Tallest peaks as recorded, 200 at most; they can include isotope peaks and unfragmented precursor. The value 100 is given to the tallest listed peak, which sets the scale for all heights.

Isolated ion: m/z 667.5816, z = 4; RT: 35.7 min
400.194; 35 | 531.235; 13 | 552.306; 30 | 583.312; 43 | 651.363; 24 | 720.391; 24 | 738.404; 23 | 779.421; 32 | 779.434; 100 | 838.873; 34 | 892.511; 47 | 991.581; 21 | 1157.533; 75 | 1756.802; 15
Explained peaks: y3 +PFH at 400.194 | y10 at 1157.533 | y15++ at 838.873 | b6 at 552.306 | b7 +V at 651.363 | b8 +Q at 779.434 | b9 +I at 892.511 | b10 +V at 991.581
Interpretation: VPLGANVQIVM(ox)GDVTPASDLHHPFH
ID confidence: 90%
Alternatives: none found
Chemical formula: C119H183N33O35S | Calculated mass: 2666.3275 Da | Cleavages seen: 7 of 24 | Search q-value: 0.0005 | Protein: Laccase BP76 (A0A0S3AND7) | Position in protein: 522-546 | Observed mass: 2666.297 Da | Cleavage: one end was not made by the enzyme

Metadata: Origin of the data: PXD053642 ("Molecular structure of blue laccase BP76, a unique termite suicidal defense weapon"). Organism: Neocapritermes taracua. Conditions of this sample: material: purified blue laccase BP76 protein; extract: LysC and trypsin digest. The peptides result from digestion with trypsin. Measured on timsTOF SCP.